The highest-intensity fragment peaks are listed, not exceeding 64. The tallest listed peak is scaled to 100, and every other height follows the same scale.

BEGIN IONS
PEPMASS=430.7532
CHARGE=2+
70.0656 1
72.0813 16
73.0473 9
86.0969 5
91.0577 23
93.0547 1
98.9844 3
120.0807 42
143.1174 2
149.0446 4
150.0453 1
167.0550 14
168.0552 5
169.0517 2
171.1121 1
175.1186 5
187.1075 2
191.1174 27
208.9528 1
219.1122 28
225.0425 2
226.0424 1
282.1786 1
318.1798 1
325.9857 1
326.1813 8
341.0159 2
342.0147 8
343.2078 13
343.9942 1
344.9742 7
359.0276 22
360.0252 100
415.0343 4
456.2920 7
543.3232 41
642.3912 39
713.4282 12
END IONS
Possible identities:
1. FAVSLPAR [99%]
Modified residues: none
Chemical formula: C40H65N11O10
Theoretical neutral mass: 859.4916 Da
Error: +0.3 ppm
Share of listed intensity explained: 54%
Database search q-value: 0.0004
Residues the ladder does not order: P6-A7
Peaks accounted for: F immonium (120.0807), y5 (543.3232), y6 (642.3912), b2 (219.1122), a2 (191.1174), V immonium (72.0813), y3 (343.2078), y7 (713.4282), y3-NH3 (326.1813), y4 (456.2920), y1 (175.1186), L/I immonium (86.0969), internal VS (187.1075), internal AV-CO (143.1174), internal LPA (282.1786), internal AV (171.1121), P immonium (70.0656), b3 (318.1798)

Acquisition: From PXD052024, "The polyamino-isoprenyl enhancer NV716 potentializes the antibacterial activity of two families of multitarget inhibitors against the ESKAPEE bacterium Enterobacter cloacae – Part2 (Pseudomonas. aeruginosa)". Sample: Pseudomonas aeruginosa BWHPSA046. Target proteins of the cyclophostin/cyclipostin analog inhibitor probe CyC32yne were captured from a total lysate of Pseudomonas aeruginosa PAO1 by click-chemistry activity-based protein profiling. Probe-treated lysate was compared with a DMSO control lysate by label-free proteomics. Sample details: strain: PAO1; material: total cell lysate; extract: streptavidin enrichment of desthiobiotin-clicked proteins. The peptides come from proteins digested with trypsin. Data acquired on Q Exactive Plus. The peak lists were processed by MaxQuant, which moves fragments of known charge to their 1+ m/z.